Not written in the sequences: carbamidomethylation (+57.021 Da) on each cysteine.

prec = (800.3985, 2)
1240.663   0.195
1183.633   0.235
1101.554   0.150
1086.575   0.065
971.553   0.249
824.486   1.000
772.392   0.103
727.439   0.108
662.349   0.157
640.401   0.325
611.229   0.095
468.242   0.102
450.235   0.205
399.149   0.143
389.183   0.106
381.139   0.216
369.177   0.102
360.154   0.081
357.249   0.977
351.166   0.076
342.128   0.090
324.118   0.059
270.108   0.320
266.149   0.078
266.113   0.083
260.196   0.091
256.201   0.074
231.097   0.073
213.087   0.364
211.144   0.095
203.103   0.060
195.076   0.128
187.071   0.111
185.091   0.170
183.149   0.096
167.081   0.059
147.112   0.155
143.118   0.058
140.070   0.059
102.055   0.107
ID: ETEGPDFPSPSVPLK (secure)
Precursor mass error: -0.2 ppm; Explained intensity: 78%; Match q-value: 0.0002; Measured neutral mass: 1598.782 Da
Peak labels: 102.055 is a1 | 147.112 is y1 | 167.081 is int. PS-H2O | 183.149 is int. PL-CO | 185.091 is int. PS | 187.071 is int. EG | 203.103 is a2 | 211.144 is int. PL | 213.087 is b2-H2O | 231.097 is b2 | 260.196 is y2 | 270.108 is int. GPD | 342.128 is b3-H2O | 357.249 is y3 | 360.154 is int. PDF | 369.177 is int. PSPS | 399.149 is b4-H2O | 468.242 is int. PSPSV | 611.229 is b6-H2O | 640.401 is y6 | 727.439 is y7 | 824.486 is y8 | 971.553 is y9 | 1086.575 is y10 | 1183.633 is y11 | 1240.663 is y12

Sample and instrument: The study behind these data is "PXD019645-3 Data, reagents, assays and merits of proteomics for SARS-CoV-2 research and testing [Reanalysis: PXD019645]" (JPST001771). enzyme=trypsin. Spectrometer: Orbitrap Fusion Lumos.